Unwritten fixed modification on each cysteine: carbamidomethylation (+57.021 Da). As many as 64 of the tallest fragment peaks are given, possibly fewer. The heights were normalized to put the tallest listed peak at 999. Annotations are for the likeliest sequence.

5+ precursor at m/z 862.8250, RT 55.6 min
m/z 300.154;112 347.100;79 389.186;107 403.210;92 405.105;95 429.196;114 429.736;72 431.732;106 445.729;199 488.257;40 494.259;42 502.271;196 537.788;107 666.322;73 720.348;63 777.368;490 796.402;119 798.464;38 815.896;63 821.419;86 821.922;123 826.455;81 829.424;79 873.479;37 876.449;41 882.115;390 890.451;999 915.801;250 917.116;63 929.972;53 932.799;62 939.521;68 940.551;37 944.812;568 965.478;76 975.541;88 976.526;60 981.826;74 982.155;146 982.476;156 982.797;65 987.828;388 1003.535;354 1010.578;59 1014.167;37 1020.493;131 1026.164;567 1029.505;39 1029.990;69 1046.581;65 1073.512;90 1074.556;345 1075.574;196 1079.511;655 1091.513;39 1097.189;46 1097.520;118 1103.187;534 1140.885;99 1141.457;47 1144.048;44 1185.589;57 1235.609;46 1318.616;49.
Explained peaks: 429.74 (y(6)(2+)), 494.26 (y(7)(2+) +E), 666.32 (y(10)(2+) +NTE), 815.90 (y(13)(2+) +GLE), 796.40 (y(20)(3+)), 829.42 (y(21)(3+) +V), 882.12 (y(23)(3+) +GT), 915.80 (y(24)(3+) +T), 944.81 (y(25)(3+) +S), 987.83 (y(26)(3+) +E), 1026.16 (y(27)(3+) +D), 1079.51 (y(28)(3+) +C), 1103.19 (y(29)(3+) +A), 1140.89 (y(30)(3+) +L), 403.21 (b(3) +M[Oxidation]VR), 720.35 (b(6) +PGY), 777.37 (b(7) +G), 389.19 (b(7)(2+)), 890.45 (b(8) +L), 445.73 (b(8)(2+)), 1003.54 (b(9) +L), 502.27 (b(9)(2+)), 537.79 (b(10)(2+) +A), 1185.59 (y(20)-NH3(2+)), 826.46 (b(8)-CH4SO), 1010.58 (b(10)-CH4SO), 975.54 (a(9)), 300.15 (int GLE), 347.10 (int ACD), 405.11 (int CDE)
Likeliest peptide: M[Oxidation]VRPGYGLLACDESTGTVGTRLESIGLENTEENRQVWR
Confidence: 90%
Modified residues: oxidation on M1 | Theoretical neutral mass: 4309.0856 Da | Precursor error: +0.7 ppm | Matched intensity: 72% | Bond coverage: 17 of 37 | Protein's organism: Phaeodactylum tricornutum | Measured neutral mass: 4309.089 Da | Order not fixed by the main ion series: M1-R3, P4-Y6, G16-T17, G19-I25, G26-E28, N29-E31, N33-R38

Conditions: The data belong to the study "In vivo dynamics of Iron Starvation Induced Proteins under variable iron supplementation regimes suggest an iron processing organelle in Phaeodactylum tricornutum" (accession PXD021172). The sample was prepared from Phaeodactylum tricornutum. The sample: material: cells. Enzyme used for proteolysis: trypsin. Mass spectrometer used: Q Exactive Plus.